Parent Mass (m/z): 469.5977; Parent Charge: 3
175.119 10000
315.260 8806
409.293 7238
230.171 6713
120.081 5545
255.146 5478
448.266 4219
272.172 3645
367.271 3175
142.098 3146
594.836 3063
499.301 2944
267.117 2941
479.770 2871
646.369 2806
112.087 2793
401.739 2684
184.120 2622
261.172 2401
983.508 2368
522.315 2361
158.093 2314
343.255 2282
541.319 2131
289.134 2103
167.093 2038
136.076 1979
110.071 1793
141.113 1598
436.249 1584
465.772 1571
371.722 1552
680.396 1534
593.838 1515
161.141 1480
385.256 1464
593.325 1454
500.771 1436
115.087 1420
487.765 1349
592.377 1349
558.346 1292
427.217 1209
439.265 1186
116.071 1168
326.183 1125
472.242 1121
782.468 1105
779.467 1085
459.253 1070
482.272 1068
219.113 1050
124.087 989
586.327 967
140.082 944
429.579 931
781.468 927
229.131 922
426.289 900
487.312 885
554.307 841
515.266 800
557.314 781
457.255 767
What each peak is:
175.119 → y_1 +R
272.172 → y_2 +P
385.256 → y_3 +L
499.301 → y_4 +N
646.369 → y_5 +F
401.739 → y_6++ +R
459.253 → y_7++ +D
343.255 → b_1 +[+229.1629]-I
158.093 → y_1-NH3
255.146 → y_2-NH3
482.272 → y_4-NH3
426.289 → b_2-CH4SO
541.319 → b_3-CH4SO
315.260 → a_1
448.266 → precursor-CH4SO+++
112.087 → imm R-NH3
120.081 → imm F
230.171 → cleaved tag
What it could be: {"[+229.1629]-IM[+15.9949]DRFNLPR": 0.99}
Mods: a TMT 6/10/11-plex tag on the N-terminus and oxidation on M2; Theoretical neutral mass: 1405.7703 Da; Precursor error: +0.7 ppm; Share of listed intensity explained: 46%; Cleavages seen: 8 of 8

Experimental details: Sample from Mus musculus. Sample conditions: strain: C3H/10T1/2; material: cell lysate; extract: 4xS1m aptamer RNA pulldown, RNase A eluate. Protease for the digest: trypsin. Instrument: LTQ Orbitrap Elite; fragmentation: HCD.